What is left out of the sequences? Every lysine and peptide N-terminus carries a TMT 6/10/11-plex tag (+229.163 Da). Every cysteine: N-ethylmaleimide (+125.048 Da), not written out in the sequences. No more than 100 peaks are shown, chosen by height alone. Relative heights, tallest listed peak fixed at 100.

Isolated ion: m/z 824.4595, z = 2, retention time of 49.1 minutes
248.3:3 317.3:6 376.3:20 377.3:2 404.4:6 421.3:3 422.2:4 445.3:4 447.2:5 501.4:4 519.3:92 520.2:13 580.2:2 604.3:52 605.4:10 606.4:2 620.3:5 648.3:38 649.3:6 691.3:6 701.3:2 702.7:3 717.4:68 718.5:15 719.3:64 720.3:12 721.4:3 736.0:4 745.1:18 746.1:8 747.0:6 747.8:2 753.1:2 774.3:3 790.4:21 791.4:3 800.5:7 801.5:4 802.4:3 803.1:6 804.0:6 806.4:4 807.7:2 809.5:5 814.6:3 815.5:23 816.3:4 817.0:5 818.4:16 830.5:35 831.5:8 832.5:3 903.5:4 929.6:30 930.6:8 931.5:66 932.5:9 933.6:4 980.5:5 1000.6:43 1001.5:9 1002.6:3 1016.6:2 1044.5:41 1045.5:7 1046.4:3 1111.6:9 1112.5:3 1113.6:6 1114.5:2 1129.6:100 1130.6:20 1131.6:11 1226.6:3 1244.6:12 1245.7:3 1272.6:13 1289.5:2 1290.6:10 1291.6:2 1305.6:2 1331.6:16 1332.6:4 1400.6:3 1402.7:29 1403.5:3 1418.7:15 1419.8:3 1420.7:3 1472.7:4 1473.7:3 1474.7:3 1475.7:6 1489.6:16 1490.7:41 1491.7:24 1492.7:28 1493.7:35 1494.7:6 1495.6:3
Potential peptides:
- SSDEAVILCK | near certain
Modified residues: only the fixed ones | Monoisotopic mass: 1646.8955 Da | Precursor mass error: +5.4 ppm | Backbone bonds with an ion: 9 of 9 | Precursor neutral mass: 1646.904 Da | Order taken from the database: none
Interpreted peaks:
| m/z | ion |
|---|---|
| 376.3 | y(1) +K |
| 604.3 | y(2) +C |
| 717.4 | y(3) +L |
| 830.5 | y(4) +I |
| 929.6 | y(5) +V |
| 1000.6 | y(6) +A |
| 1129.6 | y(7) +E |
| 1244.6 | y(8) +D |
| 1331.6 | y(9) +S |
| 317.3 | b(1) +S |
| 404.4 | b(2) +S |
| 519.3 | b(3) +D |
| 648.3 | b(4) +E |
| 719.3 | b(5) +A |
| 818.4 | b(6) +V |
| 931.5 | b(7) +I |
| 1044.5 | b(8) +L |
| 1272.6 | b(9) +C |
| 1111.6 | y(7)-H2O |
| 1226.6 | y(8)-H2O |
| 701.3 | b(5)-H2O |
| 620.3 | a(4) |
| 790.4 | a(6) |
| 903.5 | a(7) |
| 1016.6 | a(8) |
| 815.5 | parent-H2O^2 |
| 377.3 | y(1) isotope |
| 520.2 | b(3) isotope |
| 605.4 | y(2) isotope |
| 649.3 | b(4) isotope |
| 718.5 | y(3) isotope |
| 720.3 | b(5) isotope |
| 831.5 | y(4) isotope |
| 930.6 | y(5) isotope |
| 932.5 | b(7) isotope |
| 1001.5 | y(6) isotope |
| 1045.5 | b(8) isotope |
| 1130.6 | y(7) isotope |
| 1245.7 | y(8) isotope |
| 1332.6 | y(9) isotope |

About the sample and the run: This sample is of Mus musculus origin. Enzyme: trypsin. The spectra come from LTQ Orbitrap Velos, and fragmentation was by CID. Fragment m/z values are accurate only to about 0.5.